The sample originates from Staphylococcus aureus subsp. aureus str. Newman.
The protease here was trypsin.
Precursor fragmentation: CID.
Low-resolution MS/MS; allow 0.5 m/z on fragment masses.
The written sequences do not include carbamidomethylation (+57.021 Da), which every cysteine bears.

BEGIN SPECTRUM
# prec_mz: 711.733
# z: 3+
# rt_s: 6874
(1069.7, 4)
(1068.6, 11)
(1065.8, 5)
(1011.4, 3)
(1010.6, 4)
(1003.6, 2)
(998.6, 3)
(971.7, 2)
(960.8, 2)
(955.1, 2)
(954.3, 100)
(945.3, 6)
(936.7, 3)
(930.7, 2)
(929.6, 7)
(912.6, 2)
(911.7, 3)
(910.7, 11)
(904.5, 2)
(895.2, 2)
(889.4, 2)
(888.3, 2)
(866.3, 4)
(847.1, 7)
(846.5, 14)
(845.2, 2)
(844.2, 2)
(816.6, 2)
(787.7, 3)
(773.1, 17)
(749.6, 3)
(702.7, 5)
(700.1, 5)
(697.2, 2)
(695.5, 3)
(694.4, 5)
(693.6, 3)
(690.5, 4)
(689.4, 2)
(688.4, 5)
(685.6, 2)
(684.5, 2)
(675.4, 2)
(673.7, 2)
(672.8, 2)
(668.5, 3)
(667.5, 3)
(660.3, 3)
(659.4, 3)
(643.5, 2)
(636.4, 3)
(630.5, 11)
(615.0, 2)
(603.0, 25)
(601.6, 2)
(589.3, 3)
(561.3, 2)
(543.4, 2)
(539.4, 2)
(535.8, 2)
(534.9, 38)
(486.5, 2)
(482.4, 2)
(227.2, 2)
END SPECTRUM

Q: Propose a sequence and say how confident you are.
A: ILSQFLNIK[+8.0142]PPSVSEMVGR[+10.0083]
Confidence: high
Runners-up: n/a

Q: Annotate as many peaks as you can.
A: y6 688.4, y9 971.7, y10 1068.6, y10++ 534.9, y11++ 603.0, y12++ 659.4, y14++ 773.1, y15++ 846.5, y16++ 910.7, y17++ 954.3, y18++ 1010.6, b2 227.2, b7 816.6, b8 929.6, b9 1065.8, b11++ 630.5, b6-H2O 684.5, y6 isotope 689.4, b8 isotope 930.7, y10 isotope 1069.7

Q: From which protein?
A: Manganese transport regulator (feoA, A0A0H3K6K5), residues 27 to 45.

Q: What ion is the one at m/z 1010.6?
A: The identity of the m/z 1010.6 peak is y18++: the last 18 residues (LSQFLNIKPPSVSEMVGR), charge 2+.